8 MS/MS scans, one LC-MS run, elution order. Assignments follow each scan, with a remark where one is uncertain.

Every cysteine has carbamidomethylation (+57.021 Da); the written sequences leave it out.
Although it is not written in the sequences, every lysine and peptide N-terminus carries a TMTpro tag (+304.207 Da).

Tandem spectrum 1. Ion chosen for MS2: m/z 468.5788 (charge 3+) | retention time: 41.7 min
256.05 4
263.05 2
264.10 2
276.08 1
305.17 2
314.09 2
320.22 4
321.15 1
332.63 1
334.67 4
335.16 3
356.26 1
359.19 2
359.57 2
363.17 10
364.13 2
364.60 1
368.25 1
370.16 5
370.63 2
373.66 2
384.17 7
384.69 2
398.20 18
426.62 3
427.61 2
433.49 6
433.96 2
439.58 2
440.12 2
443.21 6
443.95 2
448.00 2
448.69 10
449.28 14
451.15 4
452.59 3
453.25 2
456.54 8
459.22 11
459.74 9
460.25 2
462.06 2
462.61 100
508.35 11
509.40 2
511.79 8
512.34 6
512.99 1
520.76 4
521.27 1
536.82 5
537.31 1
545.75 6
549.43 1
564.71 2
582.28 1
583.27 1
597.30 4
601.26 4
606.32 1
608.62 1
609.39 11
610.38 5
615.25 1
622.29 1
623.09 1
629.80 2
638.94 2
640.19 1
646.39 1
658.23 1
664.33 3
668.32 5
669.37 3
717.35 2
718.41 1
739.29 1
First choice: EYAADSVSTR selected as M+1, medium, 80%; or something unlisted, very low, 20%
Observed mass: 1402.715 Da (M+1 peak)
Peak assignments: 363.17 -> y3 | 364.13 -> y3 iso1 | 511.79 -> b7-H2O²⁺ | 597.30 -> b2 | 664.33 -> y6 | 668.32 -> b3 | 669.37 -> b3 iso1

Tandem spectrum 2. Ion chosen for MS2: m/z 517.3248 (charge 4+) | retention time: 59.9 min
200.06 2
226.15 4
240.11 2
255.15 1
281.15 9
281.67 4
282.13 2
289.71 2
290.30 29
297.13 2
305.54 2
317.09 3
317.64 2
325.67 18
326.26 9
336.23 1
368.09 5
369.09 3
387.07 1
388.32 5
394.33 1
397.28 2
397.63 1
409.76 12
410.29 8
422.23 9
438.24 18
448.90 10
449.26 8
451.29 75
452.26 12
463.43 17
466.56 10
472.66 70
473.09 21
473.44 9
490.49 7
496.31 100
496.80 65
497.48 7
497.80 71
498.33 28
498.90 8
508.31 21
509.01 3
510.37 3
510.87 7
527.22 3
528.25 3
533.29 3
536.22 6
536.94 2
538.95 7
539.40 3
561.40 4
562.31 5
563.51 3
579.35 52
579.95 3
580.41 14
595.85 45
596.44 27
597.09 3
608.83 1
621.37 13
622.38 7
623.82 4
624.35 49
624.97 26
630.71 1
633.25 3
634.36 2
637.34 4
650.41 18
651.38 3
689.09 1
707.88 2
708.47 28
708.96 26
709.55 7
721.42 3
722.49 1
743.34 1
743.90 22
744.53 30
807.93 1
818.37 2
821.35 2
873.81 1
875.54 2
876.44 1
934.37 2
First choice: WAKPVGPAAQK selected as M+1, high, 99%
Intensity explained: 40% | Bond coverage: 7 of 10 | Taxon: Streptomyces formicae | Observed mass: 2065.270 Da (M+1 peak)
Peak assignments: 290.30 -> y2²⁺ | 325.67 -> y3²⁺ | 409.76 -> y5²⁺ | 438.24 -> y6²⁺ | 451.29 -> y1 | 452.26 -> y1 iso1 | 497.80 -> b3²⁺ | 579.35 -> y2 | 595.85 -> b5²⁺ | 624.35 -> b6²⁺ | 650.41 -> y3 | 651.38 -> y3 iso1 | 708.47 -> b8²⁺ | 721.42 -> y4 | 722.49 -> y4 iso1 | 743.90 -> b9²⁺ | 875.54 -> y6 | 876.44 -> y6 iso1

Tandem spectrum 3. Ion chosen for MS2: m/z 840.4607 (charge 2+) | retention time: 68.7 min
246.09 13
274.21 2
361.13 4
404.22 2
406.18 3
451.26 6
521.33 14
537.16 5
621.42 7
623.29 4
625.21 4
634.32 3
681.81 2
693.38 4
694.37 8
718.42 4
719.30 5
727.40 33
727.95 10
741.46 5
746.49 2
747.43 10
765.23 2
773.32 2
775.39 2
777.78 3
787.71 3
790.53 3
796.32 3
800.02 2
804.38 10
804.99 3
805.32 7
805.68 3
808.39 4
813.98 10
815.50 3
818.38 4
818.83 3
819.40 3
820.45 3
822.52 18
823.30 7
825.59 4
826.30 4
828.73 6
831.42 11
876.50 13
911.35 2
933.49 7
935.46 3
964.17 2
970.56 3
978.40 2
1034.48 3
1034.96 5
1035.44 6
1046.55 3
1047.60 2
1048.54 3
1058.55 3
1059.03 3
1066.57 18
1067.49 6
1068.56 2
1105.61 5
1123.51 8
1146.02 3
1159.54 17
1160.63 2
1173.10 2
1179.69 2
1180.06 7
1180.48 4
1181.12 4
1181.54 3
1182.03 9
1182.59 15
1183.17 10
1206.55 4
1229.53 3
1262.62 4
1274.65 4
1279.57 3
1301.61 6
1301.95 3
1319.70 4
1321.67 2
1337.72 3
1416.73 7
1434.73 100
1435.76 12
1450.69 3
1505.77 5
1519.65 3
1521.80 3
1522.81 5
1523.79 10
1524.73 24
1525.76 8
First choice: TDLLEGTATIN(deam)AR, high, 99%
Intensity explained: 39% | Bond coverage: 10 of 12 | Taxon: Streptomyces formicae | Observed mass: 1678.907 Da
Peak assignments: 246.09 -> y2 | 361.13 -> y3 | 406.18 -> b1 | 521.33 -> b2 | 634.32 -> b3 | 747.43 -> b4 or y7 | 804.38 -> y8 | 831.42 -> precursor-H2O²⁺ | 876.50 -> b5 | 1034.48 -> b7 | 1046.55 -> y10 | 1047.60 -> y10 iso1 | 1105.61 -> b8 | 1159.54 -> y11 | 1160.63 -> y11 iso1 | 1206.55 -> b9 | 1274.65 -> y12 | 1301.61 -> b10-H2O | 1319.70 -> b10 | 1416.73 -> b11-H2O | 1434.73 -> b11 | 1435.76 -> b11 iso1 | 1505.77 -> b12

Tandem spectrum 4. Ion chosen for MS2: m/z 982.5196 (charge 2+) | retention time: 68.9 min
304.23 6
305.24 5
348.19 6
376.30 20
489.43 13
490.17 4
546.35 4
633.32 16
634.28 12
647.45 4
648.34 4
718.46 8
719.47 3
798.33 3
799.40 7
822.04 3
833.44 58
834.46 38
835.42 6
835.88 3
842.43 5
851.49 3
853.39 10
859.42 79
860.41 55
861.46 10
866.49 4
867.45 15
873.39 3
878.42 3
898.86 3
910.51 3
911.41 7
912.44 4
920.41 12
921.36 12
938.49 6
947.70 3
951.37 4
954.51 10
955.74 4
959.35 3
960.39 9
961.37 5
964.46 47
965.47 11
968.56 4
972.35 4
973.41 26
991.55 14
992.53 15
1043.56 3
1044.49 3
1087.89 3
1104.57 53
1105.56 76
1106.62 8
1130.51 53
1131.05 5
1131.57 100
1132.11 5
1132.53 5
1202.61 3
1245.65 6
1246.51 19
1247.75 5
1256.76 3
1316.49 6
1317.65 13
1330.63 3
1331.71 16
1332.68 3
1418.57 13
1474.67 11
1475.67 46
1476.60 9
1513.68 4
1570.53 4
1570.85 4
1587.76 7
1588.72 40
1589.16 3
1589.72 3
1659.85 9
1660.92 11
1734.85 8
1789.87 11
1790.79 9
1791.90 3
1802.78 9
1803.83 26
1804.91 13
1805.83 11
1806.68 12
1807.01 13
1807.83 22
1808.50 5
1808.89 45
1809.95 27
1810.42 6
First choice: ALGTADSAIPESLEER selected as M+1, high, 99%
Intensity explained: 36% | Bond coverage: 10 of 15 | Taxon: Streptomyces formicae | Observed mass: 1963.025 Da (M+1 peak)
Peak assignments: 304.23 -> y2 | 348.19 -> a1 | 376.30 -> b1 | 489.43 -> b2 | 633.32 -> y5 | 647.45 -> b4 | 718.46 -> b5 | 719.47 -> b5 iso1 | 833.44 -> b6 | 834.46 -> b6 iso1 | 842.43 -> y7-NH3 | 859.42 -> y7 | 860.41 -> y7 iso1 | 920.41 -> b7 | 954.51 -> y8-H2O | 991.55 -> b8 | 1043.56 -> y9 | 1104.57 -> b9 | 1130.51 -> y10 | 1245.65 -> y11 | 1330.63 -> b11 | 1474.67 -> y14 | 1570.85 -> y15-NH3 | 1587.76 -> y15 | 1659.85 -> b14 | 1660.92 -> b14 iso1

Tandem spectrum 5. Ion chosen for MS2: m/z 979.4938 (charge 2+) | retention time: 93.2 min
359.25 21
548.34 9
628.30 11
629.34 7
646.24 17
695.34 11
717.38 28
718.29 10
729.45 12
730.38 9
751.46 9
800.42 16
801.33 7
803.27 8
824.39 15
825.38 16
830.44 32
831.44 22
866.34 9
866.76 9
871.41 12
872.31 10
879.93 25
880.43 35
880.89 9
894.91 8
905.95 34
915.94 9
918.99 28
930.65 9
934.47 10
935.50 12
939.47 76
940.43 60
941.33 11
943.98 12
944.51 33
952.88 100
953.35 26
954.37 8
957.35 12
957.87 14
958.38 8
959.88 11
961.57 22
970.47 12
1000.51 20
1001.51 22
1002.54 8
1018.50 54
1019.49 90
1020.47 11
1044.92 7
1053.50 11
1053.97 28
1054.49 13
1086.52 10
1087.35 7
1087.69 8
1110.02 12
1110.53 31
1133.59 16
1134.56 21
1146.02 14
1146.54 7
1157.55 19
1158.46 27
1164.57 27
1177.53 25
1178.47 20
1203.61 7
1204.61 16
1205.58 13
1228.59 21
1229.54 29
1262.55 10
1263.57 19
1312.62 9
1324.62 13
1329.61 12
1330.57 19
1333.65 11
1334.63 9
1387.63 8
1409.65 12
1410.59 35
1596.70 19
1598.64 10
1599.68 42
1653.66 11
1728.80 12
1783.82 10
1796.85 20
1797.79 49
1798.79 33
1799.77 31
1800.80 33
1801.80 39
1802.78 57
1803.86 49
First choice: GWFEDFAATGPDALR selected as M+1, fairly high, 90%
Intensity explained: 20% | Bond coverage: 9 of 14 | Taxon: Streptomyces formicae | Observed mass: 1956.973 Da (M+1 peak)
Peak assignments: 359.25 -> y3 | 548.34 -> b2 | 628.30 -> y6 | 695.34 -> b3 | 729.45 -> y7 | 800.42 -> y8 | 801.33 -> y8 iso1 | 824.39 -> b4 | 871.41 -> y9 | 939.47 -> b5 | 1000.51 -> y10-H2O | 1001.51 -> y10-NH3 | 1002.54 -> y10-NH3 iso1 | 1018.50 -> y10 | 1086.52 -> b6 | 1087.35 -> b6 iso1 | 1133.59 -> y11 | 1157.55 -> b7 | 1228.59 -> b8 | 1262.55 -> y12 | 1329.61 -> b9 | 1409.65 -> y13 | 1598.64 -> b12

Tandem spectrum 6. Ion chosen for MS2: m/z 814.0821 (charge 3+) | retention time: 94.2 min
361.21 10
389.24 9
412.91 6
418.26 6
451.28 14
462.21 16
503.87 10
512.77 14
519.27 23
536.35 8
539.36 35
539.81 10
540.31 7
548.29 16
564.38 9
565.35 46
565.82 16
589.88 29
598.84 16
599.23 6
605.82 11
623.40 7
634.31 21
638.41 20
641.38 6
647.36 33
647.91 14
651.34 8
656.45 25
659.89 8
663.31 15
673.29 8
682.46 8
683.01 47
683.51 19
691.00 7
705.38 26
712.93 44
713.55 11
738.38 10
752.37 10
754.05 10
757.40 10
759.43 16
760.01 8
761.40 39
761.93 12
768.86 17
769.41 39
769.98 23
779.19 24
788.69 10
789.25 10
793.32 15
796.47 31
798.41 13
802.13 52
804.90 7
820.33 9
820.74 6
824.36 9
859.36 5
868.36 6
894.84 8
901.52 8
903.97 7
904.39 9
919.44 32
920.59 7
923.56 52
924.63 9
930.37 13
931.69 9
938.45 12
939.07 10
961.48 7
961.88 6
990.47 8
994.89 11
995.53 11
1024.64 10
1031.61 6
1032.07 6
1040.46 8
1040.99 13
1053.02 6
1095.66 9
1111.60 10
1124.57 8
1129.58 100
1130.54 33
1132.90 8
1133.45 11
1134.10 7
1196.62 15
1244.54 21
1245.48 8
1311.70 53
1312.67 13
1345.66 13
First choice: ITDW(kyn)VTATDPIVDADGTWR, low, 55%; or something unlisted, low, 45%
Observed mass: 2439.224 Da
Peak assignments: 361.21 -> y2 | 418.26 -> b1 | 462.21 -> y3 | 519.27 -> y4 | 565.35 -> y10²⁺ | 634.31 -> y5 | 647.36 -> b9-H2O²⁺ | 656.45 -> b9²⁺ | 673.29 -> y12²⁺ | 705.38 -> y6 | 752.37 -> b11-H2O²⁺ | 759.43 -> y14²⁺ | 761.40 -> b11²⁺ | 796.47 -> a4 | 802.13 -> b12-H2O²⁺ | 820.33 -> y7 | 824.36 -> b4 | 919.44 -> y8 | 920.59 -> y8 iso1 | 923.56 -> b5 | 924.63 -> b5 iso1 | 1024.64 -> b6 | 1031.61 -> b17-H2O²⁺ | 1040.99 -> b17²⁺ | 1095.66 -> b7 | 1124.57 -> b18-H2O²⁺ | 1129.58 -> y10 | 1130.54 -> y10 iso1 | 1196.62 -> b8 | 1244.54 -> y11 | 1245.48 -> y11 iso1 | 1311.70 -> b9 | 1312.67 -> b9 iso1 | 1345.66 -> y12

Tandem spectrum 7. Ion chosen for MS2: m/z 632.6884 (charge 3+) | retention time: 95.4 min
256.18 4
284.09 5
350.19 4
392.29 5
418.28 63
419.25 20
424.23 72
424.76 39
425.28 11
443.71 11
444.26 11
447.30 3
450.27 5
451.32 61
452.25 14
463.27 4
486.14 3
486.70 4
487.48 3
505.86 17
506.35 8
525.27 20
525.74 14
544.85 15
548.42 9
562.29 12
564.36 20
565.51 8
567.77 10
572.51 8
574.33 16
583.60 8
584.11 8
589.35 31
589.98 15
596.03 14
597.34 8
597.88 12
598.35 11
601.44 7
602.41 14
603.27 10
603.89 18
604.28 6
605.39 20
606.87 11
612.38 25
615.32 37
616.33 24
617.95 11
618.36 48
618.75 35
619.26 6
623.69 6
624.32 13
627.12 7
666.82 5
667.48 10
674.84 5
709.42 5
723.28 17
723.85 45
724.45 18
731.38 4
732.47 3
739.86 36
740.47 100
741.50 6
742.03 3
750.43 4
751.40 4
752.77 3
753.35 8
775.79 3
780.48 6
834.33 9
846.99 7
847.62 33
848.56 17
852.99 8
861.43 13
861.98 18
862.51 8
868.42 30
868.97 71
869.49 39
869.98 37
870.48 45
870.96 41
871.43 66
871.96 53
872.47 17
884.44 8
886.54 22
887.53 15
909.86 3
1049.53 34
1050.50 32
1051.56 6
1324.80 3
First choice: none found
Observed mass: 1895.043 Da

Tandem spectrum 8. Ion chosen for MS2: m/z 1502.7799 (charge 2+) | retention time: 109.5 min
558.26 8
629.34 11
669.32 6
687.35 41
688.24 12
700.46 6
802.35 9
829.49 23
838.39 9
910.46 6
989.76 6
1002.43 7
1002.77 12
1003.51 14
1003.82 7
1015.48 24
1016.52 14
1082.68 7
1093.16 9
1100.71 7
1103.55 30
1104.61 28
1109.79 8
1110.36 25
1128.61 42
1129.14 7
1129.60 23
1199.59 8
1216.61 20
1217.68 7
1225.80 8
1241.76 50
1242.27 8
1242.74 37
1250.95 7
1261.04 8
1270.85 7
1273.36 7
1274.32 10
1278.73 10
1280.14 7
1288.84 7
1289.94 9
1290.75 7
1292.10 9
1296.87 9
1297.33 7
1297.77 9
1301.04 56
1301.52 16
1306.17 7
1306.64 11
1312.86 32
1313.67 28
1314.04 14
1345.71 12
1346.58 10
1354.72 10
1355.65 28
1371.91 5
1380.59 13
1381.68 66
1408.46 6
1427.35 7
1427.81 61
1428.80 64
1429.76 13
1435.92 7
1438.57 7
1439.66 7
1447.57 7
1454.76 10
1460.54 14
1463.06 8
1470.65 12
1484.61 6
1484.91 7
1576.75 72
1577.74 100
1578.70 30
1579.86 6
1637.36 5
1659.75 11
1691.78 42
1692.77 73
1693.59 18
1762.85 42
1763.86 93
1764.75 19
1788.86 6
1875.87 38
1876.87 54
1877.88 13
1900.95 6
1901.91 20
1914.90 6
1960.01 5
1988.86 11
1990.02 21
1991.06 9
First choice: VPQAEWLLADACEITSLDEAALQR selected as M+1, high, 99%
Intensity explained: 45% | Bond coverage: 16 of 23 | Observed mass: 3003.545 Da (M+1 peak)
Peak assignments: 558.26 -> y5 | 629.34 -> b3 | 669.32 -> y6-H2O | 687.35 -> y6 | 688.24 -> y6 iso1 | 700.46 -> b4 | 802.35 -> y7 | 829.49 -> b5 | 1002.43 -> y9 | 1015.48 -> b6 | 1016.52 -> b6 iso1 | 1100.71 -> a7 | 1103.55 -> y10 | 1128.61 -> b7 | 1199.59 -> y11-NH3 | 1216.61 -> y11 | 1217.68 -> y11 iso1 | 1241.76 -> b8 | 1301.04 -> y23²⁺ | 1312.86 -> b9 | 1313.67 -> b9 iso1 | 1345.71 -> y12 | 1346.58 -> y12 iso1 | 1427.81 -> b10 | 1428.80 -> b10 iso1 | 1576.75 -> y14 | 1691.78 -> y15 | 1762.85 -> y16 | 1875.87 -> y17 | 1876.87 -> y17 iso1 | 1900.95 -> b14 | 1988.86 -> y18

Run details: The sample under study is from Streptomyces formicae. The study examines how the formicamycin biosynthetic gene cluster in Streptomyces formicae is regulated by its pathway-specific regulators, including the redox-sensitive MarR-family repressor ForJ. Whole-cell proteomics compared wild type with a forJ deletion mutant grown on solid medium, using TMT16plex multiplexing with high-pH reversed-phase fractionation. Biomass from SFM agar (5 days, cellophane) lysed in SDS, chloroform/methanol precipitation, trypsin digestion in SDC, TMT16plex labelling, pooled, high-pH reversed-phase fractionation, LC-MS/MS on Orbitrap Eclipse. Recorded for this sample: material: whole-cell biomass; medium: SFM agar; time: 5 days growth. For digestion, trypsin was used. Peptides were fragmented with CID and the spectra were recorded on Orbitrap Eclipse. Expect fragment mass errors of up to 0.5 m/z.